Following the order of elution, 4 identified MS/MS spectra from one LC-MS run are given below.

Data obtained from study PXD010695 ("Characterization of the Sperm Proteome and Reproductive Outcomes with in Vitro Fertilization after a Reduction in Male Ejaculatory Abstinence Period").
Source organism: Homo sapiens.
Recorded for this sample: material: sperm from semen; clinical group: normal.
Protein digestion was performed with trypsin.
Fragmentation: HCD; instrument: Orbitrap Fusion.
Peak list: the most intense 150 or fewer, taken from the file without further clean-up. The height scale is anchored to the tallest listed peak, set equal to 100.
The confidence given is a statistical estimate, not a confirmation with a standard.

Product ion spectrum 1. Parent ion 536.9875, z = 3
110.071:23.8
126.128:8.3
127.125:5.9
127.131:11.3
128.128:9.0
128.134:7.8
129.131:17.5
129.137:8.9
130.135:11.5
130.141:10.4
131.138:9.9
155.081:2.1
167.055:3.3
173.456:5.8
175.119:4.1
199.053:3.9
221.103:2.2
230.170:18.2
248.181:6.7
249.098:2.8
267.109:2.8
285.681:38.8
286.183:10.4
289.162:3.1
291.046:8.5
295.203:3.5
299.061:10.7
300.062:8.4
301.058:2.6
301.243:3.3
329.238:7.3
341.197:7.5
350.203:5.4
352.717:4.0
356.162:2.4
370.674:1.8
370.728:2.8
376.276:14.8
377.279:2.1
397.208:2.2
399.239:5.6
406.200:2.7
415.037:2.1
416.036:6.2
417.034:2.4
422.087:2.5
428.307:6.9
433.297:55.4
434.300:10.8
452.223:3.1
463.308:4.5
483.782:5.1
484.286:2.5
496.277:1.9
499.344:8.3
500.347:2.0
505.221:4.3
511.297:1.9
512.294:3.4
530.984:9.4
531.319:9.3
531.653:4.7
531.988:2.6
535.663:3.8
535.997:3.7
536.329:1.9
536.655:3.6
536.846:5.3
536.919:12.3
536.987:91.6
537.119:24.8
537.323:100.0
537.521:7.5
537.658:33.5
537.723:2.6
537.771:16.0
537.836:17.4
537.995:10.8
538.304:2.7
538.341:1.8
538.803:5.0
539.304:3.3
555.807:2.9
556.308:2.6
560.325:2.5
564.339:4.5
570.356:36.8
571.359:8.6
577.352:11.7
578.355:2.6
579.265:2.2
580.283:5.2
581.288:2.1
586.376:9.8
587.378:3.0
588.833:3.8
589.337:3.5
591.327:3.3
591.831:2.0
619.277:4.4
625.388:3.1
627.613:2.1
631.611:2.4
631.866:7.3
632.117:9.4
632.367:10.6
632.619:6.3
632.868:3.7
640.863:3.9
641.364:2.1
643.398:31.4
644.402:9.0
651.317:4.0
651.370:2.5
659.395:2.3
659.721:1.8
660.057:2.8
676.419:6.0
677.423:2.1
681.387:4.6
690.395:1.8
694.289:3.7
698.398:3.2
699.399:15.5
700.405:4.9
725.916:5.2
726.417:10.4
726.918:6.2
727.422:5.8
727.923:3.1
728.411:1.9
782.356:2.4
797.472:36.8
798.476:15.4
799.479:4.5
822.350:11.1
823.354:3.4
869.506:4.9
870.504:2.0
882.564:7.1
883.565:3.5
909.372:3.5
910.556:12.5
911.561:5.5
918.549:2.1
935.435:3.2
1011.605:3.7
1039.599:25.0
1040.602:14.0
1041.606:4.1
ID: [+229.1629]-VVASGPGLEHGK[+229.1629] [0.99]
Bonds covered: 11 of 11
Labelled peaks:
376.276	y(1)
433.297	y(2)
570.356	y(3)
285.681	y(3)++
699.399	y(4)
350.203	y(4)++
869.506	y(6)
483.782	y(7)++
512.294	y(8)++
555.807	y(9)++
591.327	y(10)++
640.863	y(11)++
329.238	b(1)
428.307	b(2)
499.344	b(3)
586.376	b(4)
643.398	b(5)
797.472	b(7)
910.556	b(8)
1039.599	b(9)
588.833	b(10)++
681.387	y(4)-H2O
341.197	y(4)-H2O++
625.388	b(5)-H2O
301.243	a(1)
882.564	a(8)
1011.605	a(9)
530.984	prec-H2O+++
536.987	prec+++
155.081	internal-GP
249.098	internal-EH-H2O
267.109	internal-EH
397.208	internal-PGLE
110.071	immonium H
230.170	whole tag
126.128	reporter ion
127.125	reporter ion
127.131	reporter ion
128.128	reporter ion
128.134	reporter ion
129.131	reporter ion
129.137	reporter ion
130.135	reporter ion
130.141	reporter ion
131.138	reporter ion
286.183	y(3)++ iso1
377.279	y(1) iso1
434.300	y(2) iso1
484.286	y(7)++ iso1
500.347	b(3) iso1
531.319	prec-H2O+++ iso1
531.653	prec-H2O+++ iso2
531.988	prec-H2O+++ iso3
537.323	prec+++ iso1
537.658	prec+++ iso2
556.308	y(9)++ iso1
571.359	y(3) iso1
587.378	b(4) iso1
589.337	b(10)++ iso1
591.831	y(10)++ iso1
641.364	y(11)++ iso1
644.402	b(5) iso1
700.405	y(4) iso1
798.476	b(7) iso1
799.479	b(7) iso2
870.504	y(6) iso1
883.565	a(8) iso1
911.561	b(8) iso1
1040.602	b(9) iso1
1041.606	b(9) iso2

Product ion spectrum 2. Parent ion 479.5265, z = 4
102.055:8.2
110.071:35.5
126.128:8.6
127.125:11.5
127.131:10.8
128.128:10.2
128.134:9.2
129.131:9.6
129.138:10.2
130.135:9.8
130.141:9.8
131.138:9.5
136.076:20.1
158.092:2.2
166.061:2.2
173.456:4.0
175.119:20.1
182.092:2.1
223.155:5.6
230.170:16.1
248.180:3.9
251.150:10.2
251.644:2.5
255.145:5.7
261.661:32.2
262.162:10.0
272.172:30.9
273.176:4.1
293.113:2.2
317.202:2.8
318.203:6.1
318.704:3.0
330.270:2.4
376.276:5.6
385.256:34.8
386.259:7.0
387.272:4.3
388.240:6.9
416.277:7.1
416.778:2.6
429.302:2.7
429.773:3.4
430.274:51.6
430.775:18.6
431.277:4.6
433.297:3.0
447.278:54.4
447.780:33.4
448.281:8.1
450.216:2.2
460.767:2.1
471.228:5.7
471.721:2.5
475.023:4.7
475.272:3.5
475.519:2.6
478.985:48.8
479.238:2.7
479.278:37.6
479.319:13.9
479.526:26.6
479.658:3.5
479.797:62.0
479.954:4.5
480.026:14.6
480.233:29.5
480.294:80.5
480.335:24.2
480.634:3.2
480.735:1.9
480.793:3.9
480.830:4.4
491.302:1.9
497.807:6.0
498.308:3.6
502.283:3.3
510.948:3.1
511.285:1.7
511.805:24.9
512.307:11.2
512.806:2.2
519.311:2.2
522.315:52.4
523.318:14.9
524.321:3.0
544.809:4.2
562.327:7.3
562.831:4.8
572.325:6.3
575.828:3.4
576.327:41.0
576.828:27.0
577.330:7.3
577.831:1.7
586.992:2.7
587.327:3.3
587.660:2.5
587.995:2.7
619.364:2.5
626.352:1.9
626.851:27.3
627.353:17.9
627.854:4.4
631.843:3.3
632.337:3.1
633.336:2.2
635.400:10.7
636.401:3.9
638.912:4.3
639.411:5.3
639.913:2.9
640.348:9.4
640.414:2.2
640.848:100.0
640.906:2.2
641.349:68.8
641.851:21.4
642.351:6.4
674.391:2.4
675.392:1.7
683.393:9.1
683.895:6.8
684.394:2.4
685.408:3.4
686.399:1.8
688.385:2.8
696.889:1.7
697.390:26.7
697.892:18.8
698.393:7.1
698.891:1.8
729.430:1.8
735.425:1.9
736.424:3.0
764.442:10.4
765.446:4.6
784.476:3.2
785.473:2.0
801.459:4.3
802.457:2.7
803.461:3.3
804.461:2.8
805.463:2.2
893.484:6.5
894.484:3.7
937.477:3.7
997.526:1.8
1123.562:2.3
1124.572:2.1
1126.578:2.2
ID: [+229.1629]-SANK[+229.1629]YEEIHLPR [0.99]
Bonds covered: 11 of 11
Labelled peaks:
175.119	y(1)
272.172	y(2)
385.256	y(3)
522.315	y(4)
261.661	y(4)++
635.400	y(5)
318.203	y(5)++
764.442	y(6)
893.484	y(7)
317.202	b(1)
388.240	b(2)
502.283	b(3)
430.274	b(4)++
511.805	b(5)++
576.327	b(6)++
640.848	b(7)++
697.390	b(8)++
510.948	b(9)+++
158.092	y(1)-NH3
255.145	y(2)-NH3
631.843	b(7)-H2O++
632.337	b(7)-NH3++
688.385	b(8)-H2O++
475.023	prec-H2O++++
475.272	prec-NH3++++
479.526	prec++++
223.155	internal-IH-CO
251.150	internal-IH
293.113	internal-YE
102.055	immonium E
110.071	immonium H
136.076	immonium Y
230.170	whole tag
126.128	reporter ion
127.125	reporter ion
127.131	reporter ion
128.128	reporter ion
128.134	reporter ion
129.131	reporter ion
129.138	reporter ion
130.135	reporter ion
130.141	reporter ion
131.138	reporter ion
262.162	y(4)++ iso1
273.176	y(2) iso1
318.704	y(5)++ iso1
386.259	y(3) iso1
430.775	b(4)++ iso1
431.277	b(4)++ iso2
475.519	prec-NH3++++ iso1
511.285	b(9)+++ iso1
512.307	b(5)++ iso1
512.806	b(5)++ iso2
523.318	y(4) iso1
524.321	y(4) iso2
576.828	b(6)++ iso1
577.330	b(6)++ iso2
577.831	b(6)++ iso3
636.401	y(5) iso1
641.349	b(7)++ iso1
641.851	b(7)++ iso2
642.351	b(7)++ iso3
697.892	b(8)++ iso1
698.393	b(8)++ iso2
698.891	b(8)++ iso3
765.446	y(6) iso1
894.484	y(7) iso1

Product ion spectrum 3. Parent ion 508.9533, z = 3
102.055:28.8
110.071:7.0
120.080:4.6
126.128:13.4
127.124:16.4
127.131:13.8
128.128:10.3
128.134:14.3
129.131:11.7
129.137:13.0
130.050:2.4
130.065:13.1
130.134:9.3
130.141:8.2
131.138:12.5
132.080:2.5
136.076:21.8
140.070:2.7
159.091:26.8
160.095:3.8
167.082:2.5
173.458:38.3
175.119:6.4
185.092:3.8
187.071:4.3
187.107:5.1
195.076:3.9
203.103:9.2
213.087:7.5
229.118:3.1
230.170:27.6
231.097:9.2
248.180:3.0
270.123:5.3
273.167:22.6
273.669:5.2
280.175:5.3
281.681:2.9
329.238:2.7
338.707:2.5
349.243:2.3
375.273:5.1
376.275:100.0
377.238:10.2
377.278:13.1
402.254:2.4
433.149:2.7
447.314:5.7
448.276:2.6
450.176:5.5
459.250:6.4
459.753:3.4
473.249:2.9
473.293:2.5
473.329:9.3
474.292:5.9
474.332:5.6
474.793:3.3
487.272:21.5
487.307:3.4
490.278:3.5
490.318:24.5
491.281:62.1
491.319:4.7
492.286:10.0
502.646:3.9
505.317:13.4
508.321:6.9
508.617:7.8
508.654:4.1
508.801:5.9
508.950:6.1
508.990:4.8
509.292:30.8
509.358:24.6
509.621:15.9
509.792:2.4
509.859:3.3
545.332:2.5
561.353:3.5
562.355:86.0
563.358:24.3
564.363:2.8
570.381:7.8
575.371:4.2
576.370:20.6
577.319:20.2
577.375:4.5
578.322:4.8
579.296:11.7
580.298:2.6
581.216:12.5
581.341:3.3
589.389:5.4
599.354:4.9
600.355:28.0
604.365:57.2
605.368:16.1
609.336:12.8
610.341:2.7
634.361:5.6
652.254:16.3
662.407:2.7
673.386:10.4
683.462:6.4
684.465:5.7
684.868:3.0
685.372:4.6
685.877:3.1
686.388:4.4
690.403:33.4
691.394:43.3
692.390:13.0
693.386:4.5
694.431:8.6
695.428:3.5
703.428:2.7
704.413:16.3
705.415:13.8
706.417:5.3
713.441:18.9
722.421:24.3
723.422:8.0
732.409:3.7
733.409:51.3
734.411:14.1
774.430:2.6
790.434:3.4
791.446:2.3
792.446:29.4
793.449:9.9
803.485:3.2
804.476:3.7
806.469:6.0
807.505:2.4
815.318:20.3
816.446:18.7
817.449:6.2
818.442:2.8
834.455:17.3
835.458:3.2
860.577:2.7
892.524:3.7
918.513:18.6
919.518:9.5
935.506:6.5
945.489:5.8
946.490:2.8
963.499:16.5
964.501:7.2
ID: [+229.1629]-FNLETEWK[+229.1629] [0.99]
Bonds covered: 7 of 7
Labelled peaks:
376.275	y(1)
562.355	y(2)
281.681	y(2)++
691.394	y(3)
792.446	y(4)
377.238	b(1)
491.281	b(2)
604.365	b(3)
733.409	b(4)
834.455	b(5)
963.499	b(6)
545.332	y(2)-NH3
273.167	y(2)-NH3++
673.386	y(3)-H2O
774.430	y(4)-H2O
816.446	b(5)-H2O
945.489	b(6)-H2O
349.243	a(1)
576.370	a(3)
705.415	a(4)
935.506	a(6)
508.950	prec+++
203.103	internal-ET-CO
213.087	internal-ET-H2O
231.097	internal-ET
102.055	immonium E
120.080	immonium F
159.091	immonium W
230.170	whole tag
126.128	reporter ion
127.124	reporter ion
127.131	reporter ion
128.128	reporter ion
128.134	reporter ion
129.131	reporter ion
129.137	reporter ion
130.134	reporter ion
130.141	reporter ion
131.138	reporter ion
160.095	immonium W iso1
273.669	y(2)-NH3++ iso1
377.278	y(1) iso1
492.286	b(2) iso1
563.358	y(2) iso1
564.363	y(2) iso2
577.375	a(3) iso1
605.368	b(3) iso1
706.417	a(4) iso1
734.411	b(4) iso1
793.449	y(4) iso1
817.449	b(5)-H2O iso1
835.458	b(5) iso1
946.490	b(6)-H2O iso1
964.501	b(6) iso1

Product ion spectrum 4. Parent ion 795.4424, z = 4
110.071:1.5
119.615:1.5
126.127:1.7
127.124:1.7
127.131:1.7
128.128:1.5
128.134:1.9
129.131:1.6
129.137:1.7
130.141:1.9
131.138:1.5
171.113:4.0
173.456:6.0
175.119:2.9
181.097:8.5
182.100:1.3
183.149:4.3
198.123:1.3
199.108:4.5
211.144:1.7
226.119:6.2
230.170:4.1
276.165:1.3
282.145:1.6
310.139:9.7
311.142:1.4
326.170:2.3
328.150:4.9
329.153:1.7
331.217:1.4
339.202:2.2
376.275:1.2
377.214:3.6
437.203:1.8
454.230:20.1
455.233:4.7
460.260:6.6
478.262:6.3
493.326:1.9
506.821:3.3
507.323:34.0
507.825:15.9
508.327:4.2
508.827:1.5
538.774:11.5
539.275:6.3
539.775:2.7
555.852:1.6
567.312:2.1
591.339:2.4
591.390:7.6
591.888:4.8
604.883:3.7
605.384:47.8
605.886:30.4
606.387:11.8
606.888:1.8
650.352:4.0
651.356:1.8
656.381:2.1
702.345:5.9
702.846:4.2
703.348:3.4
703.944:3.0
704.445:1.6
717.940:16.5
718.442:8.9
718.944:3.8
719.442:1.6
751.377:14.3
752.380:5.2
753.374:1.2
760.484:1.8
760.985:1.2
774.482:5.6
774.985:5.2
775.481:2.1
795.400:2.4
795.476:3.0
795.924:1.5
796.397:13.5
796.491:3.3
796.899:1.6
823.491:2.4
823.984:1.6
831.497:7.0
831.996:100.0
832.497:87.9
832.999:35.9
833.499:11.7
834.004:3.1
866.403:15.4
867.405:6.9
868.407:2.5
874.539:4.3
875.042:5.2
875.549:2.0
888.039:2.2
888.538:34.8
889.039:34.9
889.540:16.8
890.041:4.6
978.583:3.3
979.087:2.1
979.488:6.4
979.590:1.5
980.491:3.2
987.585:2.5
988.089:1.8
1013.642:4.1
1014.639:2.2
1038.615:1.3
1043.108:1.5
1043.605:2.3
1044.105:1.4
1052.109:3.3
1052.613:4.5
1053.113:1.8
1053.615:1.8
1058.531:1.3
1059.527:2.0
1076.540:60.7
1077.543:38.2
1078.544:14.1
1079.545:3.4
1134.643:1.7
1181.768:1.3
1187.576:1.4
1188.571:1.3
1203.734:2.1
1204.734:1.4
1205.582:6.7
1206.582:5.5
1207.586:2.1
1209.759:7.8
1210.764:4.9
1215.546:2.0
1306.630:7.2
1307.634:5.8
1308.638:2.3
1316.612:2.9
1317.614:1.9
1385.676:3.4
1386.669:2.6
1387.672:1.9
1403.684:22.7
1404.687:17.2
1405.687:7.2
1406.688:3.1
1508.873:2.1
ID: [+229.1629]-TEPVK[+229.1629]PVPQLDLPTEPLDC[+57.0215]LTTTR [0.99]
Bonds covered: 20 of 23
Labelled peaks:
175.119	y(1)
276.165	y(2)
377.214	y(3)
478.262	y(4)
751.377	y(6)
866.403	y(7)
979.488	y(8)
1076.540	y(9)
538.774	y(9)++
1205.582	y(10)
1306.630	y(11)
1403.684	y(12)
702.345	y(12)++
331.217	b(1)
460.260	b(2)
656.381	b(4)
1013.642	b(5)
507.323	b(5)++
555.852	b(6)++
1209.759	b(7)
605.384	b(7)++
717.940	b(9)++
774.482	b(10)++
831.996	b(11)++
888.538	b(12)++
987.585	b(14)++
1052.109	b(15)++
1058.531	y(9)-H2O
1187.576	y(10)-H2O
1385.676	y(12)-H2O
978.583	b(14)-H2O++
1043.108	b(15)-H2O++
1181.768	a(7)
171.113	internal-PT-CO
181.097	internal-PT-H2O
183.149	internal-LP-CO
198.123	internal-PQ-CO
199.108	internal-PT
211.144	internal-LP
226.119	internal-PQ
310.139	internal-PTE-H2O
326.170	internal-EPV
328.150	internal-PTE
339.202	internal-PQL
454.230	internal-PQLD
567.312	internal-PQLDL
650.352	internal-PVPQLD
230.170	whole tag
126.127	reporter ion
127.124	reporter ion
127.131	reporter ion
128.128	reporter ion
128.134	reporter ion
129.131	reporter ion
129.137	reporter ion
130.141	reporter ion
131.138	reporter ion
182.100	internal-PT-H2O iso1
311.142	internal-PTE-H2O iso1
329.153	internal-PTE iso1
455.233	internal-PQLD iso1
507.825	b(5)++ iso1
508.327	b(5)++ iso2
508.827	b(5)++ iso3
539.275	y(9)++ iso1
539.775	y(9)++ iso2
605.886	b(7)++ iso1
606.387	b(7)++ iso2
606.888	b(7)++ iso3
651.356	internal-PVPQLD iso1
702.846	y(12)++ iso1
703.348	y(12)++ iso2
718.442	b(9)++ iso1
718.944	b(9)++ iso2
719.442	b(9)++ iso3
752.380	y(6) iso1
774.985	b(10)++ iso1
775.481	b(10)++ iso2
832.497	b(11)++ iso1
832.999	b(11)++ iso2
833.499	b(11)++ iso3
867.405	y(7) iso1
868.407	y(7) iso2
889.039	b(12)++ iso1
889.540	b(12)++ iso2
890.041	b(12)++ iso3
979.087	b(14)-H2O++ iso1
979.590	b(14)-H2O++ iso2
980.491	y(8) iso1
988.089	b(14)++ iso1
1014.639	b(5) iso1
1043.605	b(15)-H2O++ iso1
1044.105	b(15)-H2O++ iso2
1052.613	b(15)++ iso1
1053.113	b(15)++ iso2
1053.615	b(15)++ iso3
1077.543	y(9) iso1
1078.544	y(9) iso2
1079.545	y(9) iso3
1188.571	y(10)-H2O iso1
1206.582	y(10) iso1
1207.586	y(10) iso2
1210.764	b(7) iso1
1307.634	y(11) iso1
1308.638	y(11) iso2
1386.669	y(12)-H2O iso1
1387.672	y(12)-H2O iso2
1404.687	y(12) iso1
1405.687	y(12) iso2
1406.688	y(12) iso3